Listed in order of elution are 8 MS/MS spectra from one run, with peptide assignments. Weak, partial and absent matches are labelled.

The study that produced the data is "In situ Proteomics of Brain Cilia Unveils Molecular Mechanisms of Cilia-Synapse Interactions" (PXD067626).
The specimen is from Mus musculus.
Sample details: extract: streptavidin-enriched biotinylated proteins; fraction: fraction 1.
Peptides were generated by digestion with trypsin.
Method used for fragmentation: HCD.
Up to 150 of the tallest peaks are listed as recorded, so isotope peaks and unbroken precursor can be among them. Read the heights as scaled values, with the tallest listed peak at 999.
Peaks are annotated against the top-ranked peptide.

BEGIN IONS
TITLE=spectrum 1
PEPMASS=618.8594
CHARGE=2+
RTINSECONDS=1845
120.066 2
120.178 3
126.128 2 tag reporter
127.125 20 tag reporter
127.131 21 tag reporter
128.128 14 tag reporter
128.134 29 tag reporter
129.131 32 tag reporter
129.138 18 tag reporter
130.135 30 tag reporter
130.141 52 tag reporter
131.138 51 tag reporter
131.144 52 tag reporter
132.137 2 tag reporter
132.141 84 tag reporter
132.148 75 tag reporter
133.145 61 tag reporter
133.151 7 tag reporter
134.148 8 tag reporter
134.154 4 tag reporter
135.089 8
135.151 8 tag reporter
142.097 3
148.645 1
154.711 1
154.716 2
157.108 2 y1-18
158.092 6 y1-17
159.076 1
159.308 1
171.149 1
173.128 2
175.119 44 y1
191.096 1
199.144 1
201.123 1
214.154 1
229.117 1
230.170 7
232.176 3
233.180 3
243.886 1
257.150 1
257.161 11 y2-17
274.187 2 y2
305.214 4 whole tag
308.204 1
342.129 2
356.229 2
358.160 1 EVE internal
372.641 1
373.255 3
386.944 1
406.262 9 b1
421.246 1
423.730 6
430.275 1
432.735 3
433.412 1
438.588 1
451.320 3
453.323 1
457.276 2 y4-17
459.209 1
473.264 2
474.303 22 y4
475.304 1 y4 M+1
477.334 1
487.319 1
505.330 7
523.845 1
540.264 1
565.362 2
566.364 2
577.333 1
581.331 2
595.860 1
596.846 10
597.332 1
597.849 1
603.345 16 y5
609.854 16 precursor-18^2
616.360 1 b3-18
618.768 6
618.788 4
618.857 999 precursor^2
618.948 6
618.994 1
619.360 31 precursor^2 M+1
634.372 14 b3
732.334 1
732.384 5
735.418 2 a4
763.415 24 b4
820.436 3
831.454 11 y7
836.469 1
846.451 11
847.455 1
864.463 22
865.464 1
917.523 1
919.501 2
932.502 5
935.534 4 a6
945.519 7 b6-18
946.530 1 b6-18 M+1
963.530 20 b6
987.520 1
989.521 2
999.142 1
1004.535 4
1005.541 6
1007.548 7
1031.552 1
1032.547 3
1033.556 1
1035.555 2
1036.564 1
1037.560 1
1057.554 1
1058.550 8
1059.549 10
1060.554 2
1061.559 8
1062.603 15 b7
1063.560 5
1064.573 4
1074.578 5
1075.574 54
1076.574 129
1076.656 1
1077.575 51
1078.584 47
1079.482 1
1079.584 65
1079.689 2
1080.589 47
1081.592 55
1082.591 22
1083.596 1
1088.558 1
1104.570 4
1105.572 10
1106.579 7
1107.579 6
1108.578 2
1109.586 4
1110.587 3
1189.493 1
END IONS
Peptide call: [TMTpro]-TEVELSVR
ID confidence: 0.80
Alternatives: [TMTpro]-TVEELSVR - 0.10
These differ by one swap of neighbours.

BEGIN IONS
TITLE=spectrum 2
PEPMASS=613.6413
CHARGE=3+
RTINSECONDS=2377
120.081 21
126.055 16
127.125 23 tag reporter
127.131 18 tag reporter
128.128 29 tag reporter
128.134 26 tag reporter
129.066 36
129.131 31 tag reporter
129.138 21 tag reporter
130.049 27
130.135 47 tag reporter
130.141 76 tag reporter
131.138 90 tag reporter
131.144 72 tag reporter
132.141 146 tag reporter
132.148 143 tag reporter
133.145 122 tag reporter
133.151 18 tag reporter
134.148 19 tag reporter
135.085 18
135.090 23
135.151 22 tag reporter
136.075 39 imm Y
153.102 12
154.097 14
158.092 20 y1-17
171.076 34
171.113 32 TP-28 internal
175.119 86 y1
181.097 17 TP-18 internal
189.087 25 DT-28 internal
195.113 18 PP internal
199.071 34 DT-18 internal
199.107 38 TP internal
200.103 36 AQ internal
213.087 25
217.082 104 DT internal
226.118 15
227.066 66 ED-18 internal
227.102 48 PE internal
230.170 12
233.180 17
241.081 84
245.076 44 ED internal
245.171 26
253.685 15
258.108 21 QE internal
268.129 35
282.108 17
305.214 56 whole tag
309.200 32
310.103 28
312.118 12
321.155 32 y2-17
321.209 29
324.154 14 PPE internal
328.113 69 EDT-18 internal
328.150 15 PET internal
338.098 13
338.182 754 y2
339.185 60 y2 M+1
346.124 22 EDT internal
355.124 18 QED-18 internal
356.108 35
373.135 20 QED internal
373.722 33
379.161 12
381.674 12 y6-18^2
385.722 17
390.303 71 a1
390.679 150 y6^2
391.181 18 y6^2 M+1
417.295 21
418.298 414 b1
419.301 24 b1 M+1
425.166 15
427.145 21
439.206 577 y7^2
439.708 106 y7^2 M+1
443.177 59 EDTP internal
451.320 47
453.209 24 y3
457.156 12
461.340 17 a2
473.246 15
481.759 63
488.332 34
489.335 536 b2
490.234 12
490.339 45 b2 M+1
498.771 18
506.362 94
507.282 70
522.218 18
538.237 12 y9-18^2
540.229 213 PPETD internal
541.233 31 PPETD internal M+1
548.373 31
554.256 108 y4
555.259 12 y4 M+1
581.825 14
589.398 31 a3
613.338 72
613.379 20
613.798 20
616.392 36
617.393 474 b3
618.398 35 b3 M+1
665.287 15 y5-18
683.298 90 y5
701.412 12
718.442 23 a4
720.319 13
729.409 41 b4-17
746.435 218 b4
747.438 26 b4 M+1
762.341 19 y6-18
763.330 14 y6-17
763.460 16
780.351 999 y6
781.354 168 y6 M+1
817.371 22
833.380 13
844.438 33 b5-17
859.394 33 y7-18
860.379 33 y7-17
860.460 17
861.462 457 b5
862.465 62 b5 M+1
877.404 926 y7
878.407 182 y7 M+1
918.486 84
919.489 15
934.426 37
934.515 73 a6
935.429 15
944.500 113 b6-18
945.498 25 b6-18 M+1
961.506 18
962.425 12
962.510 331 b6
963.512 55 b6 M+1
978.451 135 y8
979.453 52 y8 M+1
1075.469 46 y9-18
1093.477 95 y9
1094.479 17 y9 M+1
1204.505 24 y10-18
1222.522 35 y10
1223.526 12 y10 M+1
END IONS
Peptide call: [TMTpro]-LAQEDTPPETDYR
ID confidence: 0.99
Monoisotopic mass: 1837.9019 Da
Matched intensity: 86%
Backbone bonds with an ion: 12 of 12
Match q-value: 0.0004

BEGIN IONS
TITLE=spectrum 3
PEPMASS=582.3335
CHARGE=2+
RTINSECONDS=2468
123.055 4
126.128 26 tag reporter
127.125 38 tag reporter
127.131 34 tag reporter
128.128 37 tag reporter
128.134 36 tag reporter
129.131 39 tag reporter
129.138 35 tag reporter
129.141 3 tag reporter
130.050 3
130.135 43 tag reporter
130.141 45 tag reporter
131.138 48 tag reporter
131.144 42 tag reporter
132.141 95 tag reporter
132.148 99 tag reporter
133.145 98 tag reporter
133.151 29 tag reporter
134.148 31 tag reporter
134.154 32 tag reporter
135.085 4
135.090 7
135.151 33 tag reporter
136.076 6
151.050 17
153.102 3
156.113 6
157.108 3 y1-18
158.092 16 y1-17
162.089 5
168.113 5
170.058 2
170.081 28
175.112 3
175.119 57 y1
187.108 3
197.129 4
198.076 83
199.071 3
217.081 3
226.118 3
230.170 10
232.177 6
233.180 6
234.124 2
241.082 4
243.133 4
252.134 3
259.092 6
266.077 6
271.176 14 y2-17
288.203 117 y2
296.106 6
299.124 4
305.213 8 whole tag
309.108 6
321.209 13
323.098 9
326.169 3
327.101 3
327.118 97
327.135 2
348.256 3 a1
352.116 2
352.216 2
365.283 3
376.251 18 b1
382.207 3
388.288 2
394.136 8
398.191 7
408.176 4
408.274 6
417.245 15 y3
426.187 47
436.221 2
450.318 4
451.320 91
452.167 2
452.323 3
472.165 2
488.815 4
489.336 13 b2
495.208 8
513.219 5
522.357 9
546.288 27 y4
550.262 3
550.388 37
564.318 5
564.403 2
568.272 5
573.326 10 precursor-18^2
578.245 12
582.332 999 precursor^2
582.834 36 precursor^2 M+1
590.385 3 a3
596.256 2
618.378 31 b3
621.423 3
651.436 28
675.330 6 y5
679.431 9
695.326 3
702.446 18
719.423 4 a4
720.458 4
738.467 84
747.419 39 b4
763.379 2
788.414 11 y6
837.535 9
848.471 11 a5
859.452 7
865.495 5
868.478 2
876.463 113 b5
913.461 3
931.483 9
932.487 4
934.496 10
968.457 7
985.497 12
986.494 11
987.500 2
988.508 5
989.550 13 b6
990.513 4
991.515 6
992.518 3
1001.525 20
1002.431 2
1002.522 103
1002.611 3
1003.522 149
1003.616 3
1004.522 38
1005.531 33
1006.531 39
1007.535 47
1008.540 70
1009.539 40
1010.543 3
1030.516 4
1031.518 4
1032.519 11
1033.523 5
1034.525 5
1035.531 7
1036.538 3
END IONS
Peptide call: [TMTpro]-ALEEEIR
ID confidence: 0.99
Monoisotopic mass: 1162.6518 Da
Matched intensity: 62%
Backbone bonds with an ion: 6 of 6
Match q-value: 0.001

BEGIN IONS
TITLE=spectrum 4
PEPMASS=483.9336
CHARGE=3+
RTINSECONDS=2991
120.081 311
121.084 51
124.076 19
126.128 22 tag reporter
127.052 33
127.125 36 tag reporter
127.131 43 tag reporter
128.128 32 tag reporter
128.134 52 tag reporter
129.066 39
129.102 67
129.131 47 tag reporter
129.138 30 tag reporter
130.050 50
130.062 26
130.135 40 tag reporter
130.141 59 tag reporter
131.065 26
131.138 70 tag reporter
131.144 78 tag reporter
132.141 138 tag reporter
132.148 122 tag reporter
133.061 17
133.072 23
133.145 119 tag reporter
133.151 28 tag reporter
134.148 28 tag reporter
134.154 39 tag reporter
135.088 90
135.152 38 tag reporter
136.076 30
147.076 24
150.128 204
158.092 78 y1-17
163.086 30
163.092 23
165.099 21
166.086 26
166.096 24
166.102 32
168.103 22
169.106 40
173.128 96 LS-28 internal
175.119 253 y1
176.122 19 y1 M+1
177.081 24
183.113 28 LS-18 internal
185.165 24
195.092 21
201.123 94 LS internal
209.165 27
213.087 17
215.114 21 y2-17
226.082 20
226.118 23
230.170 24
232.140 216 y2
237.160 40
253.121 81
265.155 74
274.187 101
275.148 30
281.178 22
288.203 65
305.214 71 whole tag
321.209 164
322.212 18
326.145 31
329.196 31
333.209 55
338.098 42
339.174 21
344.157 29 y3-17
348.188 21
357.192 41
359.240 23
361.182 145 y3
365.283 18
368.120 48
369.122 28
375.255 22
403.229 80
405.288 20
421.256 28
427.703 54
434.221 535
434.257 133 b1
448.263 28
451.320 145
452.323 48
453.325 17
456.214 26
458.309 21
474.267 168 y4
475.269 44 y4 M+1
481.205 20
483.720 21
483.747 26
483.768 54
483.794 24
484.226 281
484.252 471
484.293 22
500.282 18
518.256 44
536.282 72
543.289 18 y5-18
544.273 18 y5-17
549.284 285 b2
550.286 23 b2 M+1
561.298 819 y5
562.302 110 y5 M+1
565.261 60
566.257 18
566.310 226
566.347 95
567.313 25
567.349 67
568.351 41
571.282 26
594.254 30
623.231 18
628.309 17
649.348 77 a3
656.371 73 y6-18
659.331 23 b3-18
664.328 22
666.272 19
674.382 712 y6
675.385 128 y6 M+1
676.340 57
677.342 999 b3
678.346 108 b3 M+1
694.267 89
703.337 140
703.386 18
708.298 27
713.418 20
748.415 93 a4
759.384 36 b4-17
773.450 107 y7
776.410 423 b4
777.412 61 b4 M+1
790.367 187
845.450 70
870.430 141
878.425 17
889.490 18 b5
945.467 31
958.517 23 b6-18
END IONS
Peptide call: [TMTpro]-EDQVLSLEGR
ID confidence: 0.99
Monoisotopic mass: 1448.7796 Da
Matched intensity: 53%
Backbone bonds with an ion: 9 of 9
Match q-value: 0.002

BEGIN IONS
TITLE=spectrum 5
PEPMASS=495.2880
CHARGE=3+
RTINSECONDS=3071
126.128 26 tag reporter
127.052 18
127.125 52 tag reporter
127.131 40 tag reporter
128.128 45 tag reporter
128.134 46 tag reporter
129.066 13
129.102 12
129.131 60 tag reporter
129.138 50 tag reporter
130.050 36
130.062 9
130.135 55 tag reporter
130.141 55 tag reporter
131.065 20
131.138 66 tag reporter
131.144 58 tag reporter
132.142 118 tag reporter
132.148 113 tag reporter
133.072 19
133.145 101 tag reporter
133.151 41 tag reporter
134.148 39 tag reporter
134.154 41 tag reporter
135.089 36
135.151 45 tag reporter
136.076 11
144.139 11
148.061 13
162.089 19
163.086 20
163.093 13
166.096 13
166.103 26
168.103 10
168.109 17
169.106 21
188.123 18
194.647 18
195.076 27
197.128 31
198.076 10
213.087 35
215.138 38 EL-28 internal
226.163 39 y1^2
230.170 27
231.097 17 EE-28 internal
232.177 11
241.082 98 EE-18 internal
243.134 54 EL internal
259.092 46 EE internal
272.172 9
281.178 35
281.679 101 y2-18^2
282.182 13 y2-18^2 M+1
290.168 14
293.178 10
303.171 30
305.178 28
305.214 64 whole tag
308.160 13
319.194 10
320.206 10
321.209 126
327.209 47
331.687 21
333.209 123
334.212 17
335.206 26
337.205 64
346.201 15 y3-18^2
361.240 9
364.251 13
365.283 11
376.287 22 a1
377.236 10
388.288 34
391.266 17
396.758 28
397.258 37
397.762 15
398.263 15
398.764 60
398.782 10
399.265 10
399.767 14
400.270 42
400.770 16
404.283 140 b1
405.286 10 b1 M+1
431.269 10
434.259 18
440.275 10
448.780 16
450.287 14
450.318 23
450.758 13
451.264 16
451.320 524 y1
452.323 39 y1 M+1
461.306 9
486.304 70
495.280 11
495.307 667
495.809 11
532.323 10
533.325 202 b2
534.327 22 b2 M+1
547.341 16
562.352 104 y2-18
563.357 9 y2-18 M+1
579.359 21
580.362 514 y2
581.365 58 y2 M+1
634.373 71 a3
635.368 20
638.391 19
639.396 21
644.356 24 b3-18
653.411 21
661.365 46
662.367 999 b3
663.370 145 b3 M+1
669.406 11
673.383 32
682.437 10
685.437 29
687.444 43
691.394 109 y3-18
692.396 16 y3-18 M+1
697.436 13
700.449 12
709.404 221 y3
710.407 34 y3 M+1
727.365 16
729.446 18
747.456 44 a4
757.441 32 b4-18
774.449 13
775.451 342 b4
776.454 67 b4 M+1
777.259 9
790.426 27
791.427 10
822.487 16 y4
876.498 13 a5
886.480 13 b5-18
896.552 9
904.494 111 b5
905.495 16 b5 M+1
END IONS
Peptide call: [TMTpro]-VEELEEK[TMTpro]
ID confidence: 0.98
Monoisotopic mass: 1482.8427 Da
Matched intensity: 66%
Backbone bonds with an ion: 6 of 6
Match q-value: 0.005

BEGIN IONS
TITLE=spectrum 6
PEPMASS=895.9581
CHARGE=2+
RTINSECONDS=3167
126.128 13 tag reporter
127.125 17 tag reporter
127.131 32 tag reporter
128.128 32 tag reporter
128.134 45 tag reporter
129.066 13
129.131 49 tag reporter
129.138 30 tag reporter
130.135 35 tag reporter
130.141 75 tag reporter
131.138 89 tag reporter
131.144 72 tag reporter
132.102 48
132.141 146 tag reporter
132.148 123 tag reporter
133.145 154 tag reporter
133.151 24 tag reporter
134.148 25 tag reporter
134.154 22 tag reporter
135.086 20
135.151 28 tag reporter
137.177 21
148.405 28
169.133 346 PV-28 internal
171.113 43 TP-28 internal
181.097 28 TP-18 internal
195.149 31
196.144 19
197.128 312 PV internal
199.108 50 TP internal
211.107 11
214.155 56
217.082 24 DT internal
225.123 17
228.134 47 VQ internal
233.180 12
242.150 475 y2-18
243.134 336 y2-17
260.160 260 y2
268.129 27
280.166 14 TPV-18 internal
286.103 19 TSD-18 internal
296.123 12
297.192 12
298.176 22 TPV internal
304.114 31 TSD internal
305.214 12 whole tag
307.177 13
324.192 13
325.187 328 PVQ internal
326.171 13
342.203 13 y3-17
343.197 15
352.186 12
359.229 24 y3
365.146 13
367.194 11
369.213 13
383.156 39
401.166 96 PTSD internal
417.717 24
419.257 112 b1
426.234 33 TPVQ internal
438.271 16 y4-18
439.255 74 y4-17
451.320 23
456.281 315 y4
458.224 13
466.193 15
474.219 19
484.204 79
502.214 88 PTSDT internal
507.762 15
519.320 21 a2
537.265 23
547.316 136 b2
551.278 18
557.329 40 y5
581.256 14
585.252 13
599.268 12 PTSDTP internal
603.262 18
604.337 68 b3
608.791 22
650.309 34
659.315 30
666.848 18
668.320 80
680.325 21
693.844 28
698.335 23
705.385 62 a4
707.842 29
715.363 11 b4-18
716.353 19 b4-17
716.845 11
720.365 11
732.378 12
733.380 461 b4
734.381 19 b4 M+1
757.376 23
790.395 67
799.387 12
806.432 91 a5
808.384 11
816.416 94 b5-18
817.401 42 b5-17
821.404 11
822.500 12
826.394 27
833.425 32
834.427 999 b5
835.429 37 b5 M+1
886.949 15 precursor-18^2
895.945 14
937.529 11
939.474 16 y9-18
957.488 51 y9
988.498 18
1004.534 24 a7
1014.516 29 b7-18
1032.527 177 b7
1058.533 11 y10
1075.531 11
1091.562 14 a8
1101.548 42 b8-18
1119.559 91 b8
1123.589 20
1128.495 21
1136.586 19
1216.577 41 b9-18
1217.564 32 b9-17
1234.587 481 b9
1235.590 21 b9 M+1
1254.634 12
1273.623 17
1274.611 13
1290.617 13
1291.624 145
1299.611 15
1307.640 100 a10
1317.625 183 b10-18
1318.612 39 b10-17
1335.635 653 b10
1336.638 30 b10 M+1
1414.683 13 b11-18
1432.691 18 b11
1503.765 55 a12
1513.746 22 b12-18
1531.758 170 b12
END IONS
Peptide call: [TMTpro]-NQGETPTSDTPVQL
ID confidence: 0.99
Monoisotopic mass: 1789.9019 Da
Matched intensity: 84%
Backbone bonds with an ion: 11 of 13
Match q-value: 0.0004

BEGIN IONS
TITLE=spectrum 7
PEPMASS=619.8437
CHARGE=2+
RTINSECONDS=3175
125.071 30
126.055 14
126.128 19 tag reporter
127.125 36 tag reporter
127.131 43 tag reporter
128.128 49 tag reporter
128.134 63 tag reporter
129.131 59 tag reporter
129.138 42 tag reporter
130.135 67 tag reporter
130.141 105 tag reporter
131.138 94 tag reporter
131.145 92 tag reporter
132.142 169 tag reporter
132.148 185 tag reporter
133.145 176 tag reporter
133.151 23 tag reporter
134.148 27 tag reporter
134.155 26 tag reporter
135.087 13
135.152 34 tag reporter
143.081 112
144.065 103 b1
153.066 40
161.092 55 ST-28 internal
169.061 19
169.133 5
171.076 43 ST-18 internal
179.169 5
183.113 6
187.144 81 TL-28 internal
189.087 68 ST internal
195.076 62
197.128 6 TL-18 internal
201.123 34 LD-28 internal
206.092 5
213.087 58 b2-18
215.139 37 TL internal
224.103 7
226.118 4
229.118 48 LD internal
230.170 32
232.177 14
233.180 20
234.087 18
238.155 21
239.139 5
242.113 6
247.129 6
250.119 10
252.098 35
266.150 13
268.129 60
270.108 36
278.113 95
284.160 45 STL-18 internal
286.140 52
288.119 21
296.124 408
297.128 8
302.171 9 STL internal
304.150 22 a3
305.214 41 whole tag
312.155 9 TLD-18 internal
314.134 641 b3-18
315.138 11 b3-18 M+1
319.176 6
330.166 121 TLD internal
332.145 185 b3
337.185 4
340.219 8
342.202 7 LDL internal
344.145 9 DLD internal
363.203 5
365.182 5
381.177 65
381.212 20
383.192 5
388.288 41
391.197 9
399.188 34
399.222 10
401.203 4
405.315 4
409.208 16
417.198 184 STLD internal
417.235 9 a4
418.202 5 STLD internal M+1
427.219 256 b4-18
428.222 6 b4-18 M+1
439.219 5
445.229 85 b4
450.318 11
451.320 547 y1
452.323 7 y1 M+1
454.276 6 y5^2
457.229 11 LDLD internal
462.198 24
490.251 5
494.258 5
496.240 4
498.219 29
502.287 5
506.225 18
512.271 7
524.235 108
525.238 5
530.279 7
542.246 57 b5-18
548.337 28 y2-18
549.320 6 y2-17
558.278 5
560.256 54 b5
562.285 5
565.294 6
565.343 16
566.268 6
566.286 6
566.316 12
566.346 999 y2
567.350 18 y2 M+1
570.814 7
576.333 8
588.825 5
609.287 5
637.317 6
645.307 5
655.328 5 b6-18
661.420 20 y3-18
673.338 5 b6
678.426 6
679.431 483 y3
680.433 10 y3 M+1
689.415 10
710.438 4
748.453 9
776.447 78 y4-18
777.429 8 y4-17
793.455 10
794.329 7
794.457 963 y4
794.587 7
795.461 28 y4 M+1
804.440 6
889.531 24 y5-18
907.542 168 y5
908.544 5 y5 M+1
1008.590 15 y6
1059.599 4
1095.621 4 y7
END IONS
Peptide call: [Acetyl]-TSTLDLDK[TMTpro]
ID confidence: 0.99
Monoisotopic mass: 1237.6726 Da
Matched intensity: 80%
Backbone bonds with an ion: 7 of 7
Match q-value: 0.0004

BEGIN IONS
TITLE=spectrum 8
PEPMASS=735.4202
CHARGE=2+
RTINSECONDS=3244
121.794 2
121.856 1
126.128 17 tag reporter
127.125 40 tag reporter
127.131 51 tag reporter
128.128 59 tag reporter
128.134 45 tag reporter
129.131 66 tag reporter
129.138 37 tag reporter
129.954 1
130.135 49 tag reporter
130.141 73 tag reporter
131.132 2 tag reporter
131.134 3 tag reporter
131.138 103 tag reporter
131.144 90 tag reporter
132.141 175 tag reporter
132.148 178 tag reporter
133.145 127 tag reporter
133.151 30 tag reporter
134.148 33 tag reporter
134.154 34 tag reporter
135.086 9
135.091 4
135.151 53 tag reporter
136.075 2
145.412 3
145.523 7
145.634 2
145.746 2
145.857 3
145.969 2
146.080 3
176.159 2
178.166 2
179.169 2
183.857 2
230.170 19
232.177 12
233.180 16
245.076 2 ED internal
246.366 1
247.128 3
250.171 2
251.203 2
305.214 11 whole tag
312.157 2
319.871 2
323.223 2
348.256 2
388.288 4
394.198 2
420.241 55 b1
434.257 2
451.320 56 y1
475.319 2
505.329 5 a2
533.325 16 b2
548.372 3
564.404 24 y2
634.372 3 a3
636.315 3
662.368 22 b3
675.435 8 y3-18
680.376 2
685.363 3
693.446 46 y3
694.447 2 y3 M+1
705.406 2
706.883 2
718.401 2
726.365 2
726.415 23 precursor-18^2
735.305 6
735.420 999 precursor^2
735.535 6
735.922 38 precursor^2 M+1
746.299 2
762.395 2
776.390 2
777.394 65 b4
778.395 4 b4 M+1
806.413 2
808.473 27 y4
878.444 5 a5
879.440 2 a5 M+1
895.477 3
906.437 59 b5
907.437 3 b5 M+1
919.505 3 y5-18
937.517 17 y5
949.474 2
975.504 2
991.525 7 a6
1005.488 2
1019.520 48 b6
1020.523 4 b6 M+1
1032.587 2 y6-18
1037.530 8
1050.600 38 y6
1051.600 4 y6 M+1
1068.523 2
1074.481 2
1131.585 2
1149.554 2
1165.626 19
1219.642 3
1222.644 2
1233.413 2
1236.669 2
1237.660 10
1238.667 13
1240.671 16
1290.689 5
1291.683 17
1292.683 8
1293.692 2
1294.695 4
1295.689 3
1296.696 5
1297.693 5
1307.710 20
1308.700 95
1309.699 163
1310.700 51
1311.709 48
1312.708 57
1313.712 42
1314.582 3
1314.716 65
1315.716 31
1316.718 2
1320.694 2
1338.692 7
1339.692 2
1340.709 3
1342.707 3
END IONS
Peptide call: [TMTpro]-DIEDEIK[TMTpro]
ID confidence: 0.99
Monoisotopic mass: 1468.8270 Da
Matched intensity: 76%
Backbone bonds with an ion: 6 of 6
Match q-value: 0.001